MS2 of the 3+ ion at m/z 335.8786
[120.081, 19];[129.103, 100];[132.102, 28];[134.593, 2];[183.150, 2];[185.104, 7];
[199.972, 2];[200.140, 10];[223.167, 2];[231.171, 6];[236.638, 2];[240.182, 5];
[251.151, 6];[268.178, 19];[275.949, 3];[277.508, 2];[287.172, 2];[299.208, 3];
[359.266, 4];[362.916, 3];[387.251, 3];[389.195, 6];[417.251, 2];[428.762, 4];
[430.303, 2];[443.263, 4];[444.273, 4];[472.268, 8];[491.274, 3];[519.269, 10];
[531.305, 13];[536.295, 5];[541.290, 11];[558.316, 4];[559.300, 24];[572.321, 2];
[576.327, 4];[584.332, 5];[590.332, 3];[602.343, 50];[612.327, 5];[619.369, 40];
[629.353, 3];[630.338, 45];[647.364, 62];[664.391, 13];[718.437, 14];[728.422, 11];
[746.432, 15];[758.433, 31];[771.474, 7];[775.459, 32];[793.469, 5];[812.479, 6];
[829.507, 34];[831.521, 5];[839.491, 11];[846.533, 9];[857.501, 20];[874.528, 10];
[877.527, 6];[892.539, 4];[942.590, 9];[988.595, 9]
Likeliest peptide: KRFGSAKVI
Chance of being right: 0.50
Alternatives: KRFGSAKVL, 0.50
Marked peaks under the best match: 132.102 y1+, 231.171 y2+, 359.266 y3+, 430.303 y4+, 877.527 y8+, 576.327 b5+, 647.364 b6+, 775.459 b7+, 874.528 b8+, 268.178 b2-NH3+, 134.593 b2-NH3++, 472.268 b4-NH3+, 236.638 b4-NH3++, 558.316 b5-H2O+, 559.300 b5-NH3+, 629.353 b6-H2O+, 630.338 b6-NH3+, 758.433 b7-NH3+, 857.501 b8-NH3+, 428.762 b8-H2O++, 619.369 a6+, 846.533 a8+, 200.140 internal AK, 287.172 internal SAK, 299.208 internal AKV, 120.081 imm(F)

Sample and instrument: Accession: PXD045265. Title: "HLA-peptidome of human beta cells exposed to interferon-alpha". Species sampled: Homo sapiens. Recorded for this sample: strain: ECN90 beta-cell line; material: pancreatic beta cells; treatment: interferon-alpha; fraction: odd HPLC fractions pool. There was no protease digestion in this experiment. Spectra were acquired on Q Exactive HF.